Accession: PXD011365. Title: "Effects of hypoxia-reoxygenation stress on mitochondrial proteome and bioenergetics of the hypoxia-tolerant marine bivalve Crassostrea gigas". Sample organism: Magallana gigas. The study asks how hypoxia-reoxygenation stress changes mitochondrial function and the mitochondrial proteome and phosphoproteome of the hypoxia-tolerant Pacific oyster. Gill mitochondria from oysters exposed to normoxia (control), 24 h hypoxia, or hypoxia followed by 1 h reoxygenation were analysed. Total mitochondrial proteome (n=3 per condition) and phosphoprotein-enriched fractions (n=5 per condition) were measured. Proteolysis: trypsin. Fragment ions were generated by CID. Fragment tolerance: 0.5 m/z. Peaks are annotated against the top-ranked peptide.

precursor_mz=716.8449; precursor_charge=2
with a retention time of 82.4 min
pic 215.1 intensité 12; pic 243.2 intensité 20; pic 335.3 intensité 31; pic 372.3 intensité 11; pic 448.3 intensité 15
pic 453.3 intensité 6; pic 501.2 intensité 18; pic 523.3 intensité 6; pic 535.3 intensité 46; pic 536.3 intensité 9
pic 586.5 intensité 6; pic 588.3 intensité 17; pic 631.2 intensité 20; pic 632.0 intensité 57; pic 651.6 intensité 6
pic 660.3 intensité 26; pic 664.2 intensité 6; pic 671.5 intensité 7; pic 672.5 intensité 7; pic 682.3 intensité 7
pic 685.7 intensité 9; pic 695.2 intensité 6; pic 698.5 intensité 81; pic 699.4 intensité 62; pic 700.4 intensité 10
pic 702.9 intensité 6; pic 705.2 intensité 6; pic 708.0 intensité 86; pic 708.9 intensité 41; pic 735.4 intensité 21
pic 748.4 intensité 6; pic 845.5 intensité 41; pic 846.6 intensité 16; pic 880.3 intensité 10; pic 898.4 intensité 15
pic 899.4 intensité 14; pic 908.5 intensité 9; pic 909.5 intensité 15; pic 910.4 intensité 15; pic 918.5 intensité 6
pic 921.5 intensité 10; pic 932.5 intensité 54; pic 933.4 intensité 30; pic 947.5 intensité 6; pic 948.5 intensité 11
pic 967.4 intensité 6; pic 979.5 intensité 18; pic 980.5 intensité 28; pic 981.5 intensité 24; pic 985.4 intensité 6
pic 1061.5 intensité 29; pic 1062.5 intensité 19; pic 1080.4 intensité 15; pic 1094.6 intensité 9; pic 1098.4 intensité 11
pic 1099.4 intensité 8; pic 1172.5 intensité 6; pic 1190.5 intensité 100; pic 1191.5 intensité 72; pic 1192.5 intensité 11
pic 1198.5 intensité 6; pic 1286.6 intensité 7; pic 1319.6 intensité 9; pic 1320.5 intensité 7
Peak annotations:
ion	m/z
a2	215.1
b2	243.2
y3	335.3
b3	372.3
y4	448.3
b4	501.2
y5	535.3
y5 isotope	536.3
b5	588.3
y11++	660.3
y6	698.5
prec-H2O++	708.0
b6	735.4
y7	845.5
y7 isotope	846.6
b7-H2O	880.3
b7	898.4
y8	932.5
y8 isotope	933.4
b8-H2O	967.4
b8	985.4
y9	1061.5
y9 isotope	1062.5
b9-H2O	1080.4
b9	1098.4
b9 isotope	1099.4
y10-H2O	1172.5
y10	1190.5
y10 isotope	1191.5
b11	1286.6
y11	1319.6
y11 isotope	1320.5
Peptide: IEEESFYSISTK
Assignment confidence: confident, 99%
Calculated mass: 1431.6769 Da; Bond coverage: 10 of 11; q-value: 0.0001; Measured neutral mass: 1431.675 Da